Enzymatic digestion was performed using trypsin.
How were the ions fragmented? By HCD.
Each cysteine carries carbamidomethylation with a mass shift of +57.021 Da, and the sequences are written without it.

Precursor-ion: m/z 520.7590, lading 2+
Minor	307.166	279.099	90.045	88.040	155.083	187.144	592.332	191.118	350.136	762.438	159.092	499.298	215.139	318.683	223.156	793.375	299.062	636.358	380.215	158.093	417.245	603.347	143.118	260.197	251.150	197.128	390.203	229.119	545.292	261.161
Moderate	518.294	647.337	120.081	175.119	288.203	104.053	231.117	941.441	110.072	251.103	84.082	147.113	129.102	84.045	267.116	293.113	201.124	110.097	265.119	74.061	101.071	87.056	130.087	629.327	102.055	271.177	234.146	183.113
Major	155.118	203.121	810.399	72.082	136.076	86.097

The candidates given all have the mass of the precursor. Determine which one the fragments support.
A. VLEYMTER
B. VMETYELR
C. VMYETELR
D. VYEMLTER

Choose C, VMYETELR. A count of matched b and y ions gives 2 for A, 6 for B, 8 for C and 3 for D.

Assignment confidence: secure, 99%
Explained peaks: 203.121 (a2); 810.399 (y6); 72.082 (immonium V); 136.076 (immonium Y); 86.097 (immonium L/I); 518.294 (y4); 647.337 (y5); 175.119 (y1); 288.203 (y2); 104.053 (immonium M); 231.117 (b2); 941.441 (y7); 84.045 (immonium E-18); 293.113 (int(YE)); 265.119 (int(YE-28)); 74.061 (immonium T); 629.327 (y5-18); 102.055 (immonium E); 271.177 (y2-17); 793.375 (y6-17); 158.093 (y1-17); 417.245 (y3)